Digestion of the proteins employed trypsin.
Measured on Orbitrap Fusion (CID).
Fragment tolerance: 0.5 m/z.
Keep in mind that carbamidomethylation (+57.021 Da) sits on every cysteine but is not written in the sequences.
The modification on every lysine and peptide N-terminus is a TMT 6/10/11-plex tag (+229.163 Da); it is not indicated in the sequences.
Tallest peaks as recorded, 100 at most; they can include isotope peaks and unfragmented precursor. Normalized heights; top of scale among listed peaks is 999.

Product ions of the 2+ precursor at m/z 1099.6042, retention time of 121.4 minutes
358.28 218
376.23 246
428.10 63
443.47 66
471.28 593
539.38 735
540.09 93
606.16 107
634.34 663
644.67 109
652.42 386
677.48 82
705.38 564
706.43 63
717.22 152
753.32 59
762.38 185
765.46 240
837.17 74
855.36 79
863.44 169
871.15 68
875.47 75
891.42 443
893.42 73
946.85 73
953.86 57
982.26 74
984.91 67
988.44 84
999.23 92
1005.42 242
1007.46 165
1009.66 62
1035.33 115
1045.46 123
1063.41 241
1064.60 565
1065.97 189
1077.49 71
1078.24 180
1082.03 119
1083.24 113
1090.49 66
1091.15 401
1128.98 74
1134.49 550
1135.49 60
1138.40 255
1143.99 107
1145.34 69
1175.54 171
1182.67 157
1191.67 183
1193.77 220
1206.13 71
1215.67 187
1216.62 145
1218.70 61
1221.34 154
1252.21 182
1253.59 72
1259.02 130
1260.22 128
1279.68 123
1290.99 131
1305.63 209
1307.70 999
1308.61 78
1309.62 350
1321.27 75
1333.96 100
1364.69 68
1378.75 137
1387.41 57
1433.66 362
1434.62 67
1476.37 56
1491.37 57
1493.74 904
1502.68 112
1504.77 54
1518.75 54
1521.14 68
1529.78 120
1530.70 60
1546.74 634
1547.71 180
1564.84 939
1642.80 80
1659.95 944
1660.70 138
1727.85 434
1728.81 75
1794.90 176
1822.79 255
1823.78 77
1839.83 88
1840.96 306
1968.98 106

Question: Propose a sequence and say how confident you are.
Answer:
1) QLYAWNEGNQIIYK (99%)

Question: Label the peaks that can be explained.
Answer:
- 358.28: b1+
- 376.23: y1+
- 471.28: b2+
- 539.38: y2+
- 634.34: b3+
- 652.42: y3+
- 677.48: a4+
- 705.38: b4+
- 706.43: b4+ isotope
- 765.46: y4+
- 855.36: y12-H2O++
- 863.44: a5+
- 875.47: y5-H2O+
- 891.42: b5+
- 893.42: y5+
- 988.44: b6-NH3+
- 1005.42: b6+
- 1007.46: y6+
- 1064.60: y7+
- 1090.49: parent-H2O++
- 1134.49: b7+
- 1135.49: b7+ isotope
- 1175.54: y8-H2O+
- 1191.67: b8+
- 1193.77: y8+
- 1305.63: b9+
- 1307.70: y9+
- 1308.61: y9+ isotope
- 1433.66: b10+
- 1434.62: b10+ isotope
- 1493.74: y10+
- 1518.75: a11+
- 1529.78: b11-NH3+
- 1530.70: b11-NH3+ isotope
- 1546.74: b11+
- 1547.71: b11+ isotope
- 1564.84: y11+
- 1642.80: b12-NH3+
- 1659.95: b12+
- 1727.85: y12+
- 1728.81: y12+ isotope
- 1794.90: a13+
- 1840.96: y13+

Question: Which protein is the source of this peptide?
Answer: Olfactomedin-like protein 1 (OLFML1, Q6UWY5), residues 379 to 392.

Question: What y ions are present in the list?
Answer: y1, y2, y3, y4, y5, y6, y7, y8, y9, y10, y11, y12 and y13.

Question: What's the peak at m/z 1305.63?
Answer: The ion observed at m/z 1305.63 is b9+. It represents the first 9 residues (QLYAWNEGN), charge 1+.

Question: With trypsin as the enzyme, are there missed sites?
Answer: No.